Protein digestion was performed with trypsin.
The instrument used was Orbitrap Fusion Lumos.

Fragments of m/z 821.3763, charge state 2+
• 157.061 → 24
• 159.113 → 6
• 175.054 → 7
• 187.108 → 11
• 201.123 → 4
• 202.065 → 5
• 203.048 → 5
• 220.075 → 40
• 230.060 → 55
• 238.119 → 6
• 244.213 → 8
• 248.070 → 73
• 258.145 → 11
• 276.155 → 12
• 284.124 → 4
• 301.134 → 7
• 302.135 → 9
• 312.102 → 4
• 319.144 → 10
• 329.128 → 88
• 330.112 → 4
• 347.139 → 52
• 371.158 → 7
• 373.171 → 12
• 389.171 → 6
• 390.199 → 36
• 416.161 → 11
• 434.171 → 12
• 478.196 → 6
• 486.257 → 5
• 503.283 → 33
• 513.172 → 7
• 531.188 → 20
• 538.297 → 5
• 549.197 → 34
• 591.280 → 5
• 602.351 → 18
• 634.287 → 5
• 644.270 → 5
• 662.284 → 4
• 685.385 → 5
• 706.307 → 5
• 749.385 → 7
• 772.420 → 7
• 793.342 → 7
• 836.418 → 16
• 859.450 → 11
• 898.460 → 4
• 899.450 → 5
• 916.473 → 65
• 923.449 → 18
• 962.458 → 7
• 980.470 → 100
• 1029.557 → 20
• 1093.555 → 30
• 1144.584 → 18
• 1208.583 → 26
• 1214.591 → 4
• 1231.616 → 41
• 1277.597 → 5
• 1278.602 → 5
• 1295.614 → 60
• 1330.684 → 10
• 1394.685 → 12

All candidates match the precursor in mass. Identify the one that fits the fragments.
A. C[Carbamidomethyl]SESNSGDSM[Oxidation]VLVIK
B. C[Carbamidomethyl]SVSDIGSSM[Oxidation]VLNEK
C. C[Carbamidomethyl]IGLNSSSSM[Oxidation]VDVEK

B: C[Carbamidomethyl]SVSDIGSSM[Oxidation]VLNEK.

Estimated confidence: 99%
Annotated peaks: 276.155: y2; 390.199: y3; 503.283: y4; 602.351: y5; 749.385: y6; 836.418: y7; 923.449: y8; 980.470: y9; 1093.555: y10; 1208.583: y11; 1295.614: y12; 1394.685: y13; 248.070: b2; 347.139: b3; 434.171: b4; 549.197: b5; 662.284: b6; 258.145: y2-18; 373.171: y3-17; 486.257: y4-17; 685.385: y6-64; 772.420: y7-64; 859.450: y8-64; 916.473: y9-64; 962.458: y9-18; 1029.557: y10-64; 1144.584: y11-64; 1231.616: y12-64; 1277.597: y12-18; 1330.684: y13-64; 230.060: b2-18; 329.128: b3-18; 416.161: b4-18; 531.188: b5-18; 644.270: b6-18; 220.075: a2; 319.144: a3; 634.287: a6; 159.113: int(SV-28); 187.108: int(SV); 284.124: int(VSD-18); 302.135: int(VSD); 1278.602: y12-18+i